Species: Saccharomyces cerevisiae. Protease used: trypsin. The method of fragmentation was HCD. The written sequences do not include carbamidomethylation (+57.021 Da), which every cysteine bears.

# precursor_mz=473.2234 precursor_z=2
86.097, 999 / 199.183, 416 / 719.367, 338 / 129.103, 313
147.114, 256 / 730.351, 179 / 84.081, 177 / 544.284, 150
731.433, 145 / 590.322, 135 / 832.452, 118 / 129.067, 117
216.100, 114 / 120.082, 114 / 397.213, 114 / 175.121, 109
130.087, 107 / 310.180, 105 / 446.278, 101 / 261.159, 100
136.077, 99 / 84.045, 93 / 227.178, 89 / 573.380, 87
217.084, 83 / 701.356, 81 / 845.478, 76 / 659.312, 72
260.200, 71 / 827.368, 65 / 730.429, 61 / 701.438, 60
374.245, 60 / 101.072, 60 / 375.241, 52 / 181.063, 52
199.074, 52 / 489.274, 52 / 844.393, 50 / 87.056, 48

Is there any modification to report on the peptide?
No, there is none to report.

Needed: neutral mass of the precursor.
The neutral mass is 944.432 Da, from (m/z − 1.00728) × 2.

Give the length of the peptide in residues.
Residues: 8.

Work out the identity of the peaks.
  147.114 y1 +K
  310.180 y2 +Y
  397.213 y3 +S
  544.284 y4 +F
  659.312 y5 +D
  730.351 y6 +A
  844.393 y7 +N
  216.100 b2 +TN
  129.103 y1-H2O
  130.087 y1-NH3
  827.368 y7-NH3
  199.074 b2-NH3
  84.081 imm. K-NH3
  87.056 imm. N
  120.082 imm. F
  136.077 imm. Y

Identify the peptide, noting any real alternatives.
1. TNADFSYK (confidence 0.99)
Probably mixed in: IIETDNLK/2 at m/z 473.27, with b2 227.178, y2 260.200, y3 374.245, y4 489.274, y5 590.322, y6 719.367, y7 832.452